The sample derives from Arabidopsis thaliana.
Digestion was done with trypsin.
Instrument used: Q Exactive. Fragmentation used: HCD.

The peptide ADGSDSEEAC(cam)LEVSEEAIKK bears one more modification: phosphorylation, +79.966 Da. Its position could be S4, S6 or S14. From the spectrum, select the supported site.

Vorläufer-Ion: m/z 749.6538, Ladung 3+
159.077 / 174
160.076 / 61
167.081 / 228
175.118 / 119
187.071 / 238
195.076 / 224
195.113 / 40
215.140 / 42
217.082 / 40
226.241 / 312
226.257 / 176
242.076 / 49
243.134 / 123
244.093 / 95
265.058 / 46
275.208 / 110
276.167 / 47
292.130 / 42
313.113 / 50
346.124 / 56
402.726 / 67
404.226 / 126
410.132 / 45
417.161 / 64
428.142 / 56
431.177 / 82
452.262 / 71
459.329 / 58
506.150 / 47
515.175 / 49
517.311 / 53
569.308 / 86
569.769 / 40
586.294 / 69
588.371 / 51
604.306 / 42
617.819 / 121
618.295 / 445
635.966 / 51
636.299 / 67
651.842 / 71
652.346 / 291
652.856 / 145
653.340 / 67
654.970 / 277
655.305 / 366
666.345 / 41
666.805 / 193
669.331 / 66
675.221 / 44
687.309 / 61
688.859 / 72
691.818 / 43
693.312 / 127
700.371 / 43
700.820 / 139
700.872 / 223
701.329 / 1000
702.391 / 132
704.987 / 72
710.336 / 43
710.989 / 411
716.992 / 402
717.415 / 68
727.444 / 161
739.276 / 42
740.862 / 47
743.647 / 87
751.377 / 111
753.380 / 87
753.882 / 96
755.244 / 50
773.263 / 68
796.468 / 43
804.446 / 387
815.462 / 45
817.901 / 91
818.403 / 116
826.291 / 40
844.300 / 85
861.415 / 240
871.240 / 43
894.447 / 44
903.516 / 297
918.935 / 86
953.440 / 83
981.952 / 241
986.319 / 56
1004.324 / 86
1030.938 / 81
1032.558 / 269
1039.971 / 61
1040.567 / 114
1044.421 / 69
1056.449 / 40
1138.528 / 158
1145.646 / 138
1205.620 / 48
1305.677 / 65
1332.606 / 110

There is a fit between y15^2 at 861.415 and y16^2 at 918.935 and S4, and none between y15^2 at 861.415 and y16^2 at 918.935 and S6. The site that agrees with y7 at 804.446, y8 at 903.516 and y9 at 1032.558 is S4 and not S14. Site: S4. Peptide: ADGS(ph)DSEEAC(cam)LEVSEEAIKK.

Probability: 98%
Marked peaks:
  159.08 a2
  187.07 b2
  244.09 b3
  275.21 y2
  313.11 b4-H3PO4
  346.12 int SEE
  402.73 y7^2
  417.16 int SEEA
  428.14 b5-H3PO4
  452.26 y8^2
  459.33 y4
  515.18 b6-H3PO4
  588.37 y5
  653.34 y11^2
  688.86 y12^2
  716.99 parent-H3PO4^3
  717.42 y6
  743.65 parent-H2O^3
  753.38 y13^2
  753.88 y13^2 M+1
  773.26 b8-H3PO4
  804.45 y7
  817.90 y14^2
  818.40 y14^2 M+1
  844.30 b9-H3PO4
  861.42 y15^2
  871.24 b8
  903.52 y8
  918.94 y16^2
  953.44 y17-H3PO4^2
  981.95 y18-H3PO4^2
  1004.32 b10-H3PO4
  1030.94 y18^2
  1032.56 y9
  1145.65 y10
  1305.68 y11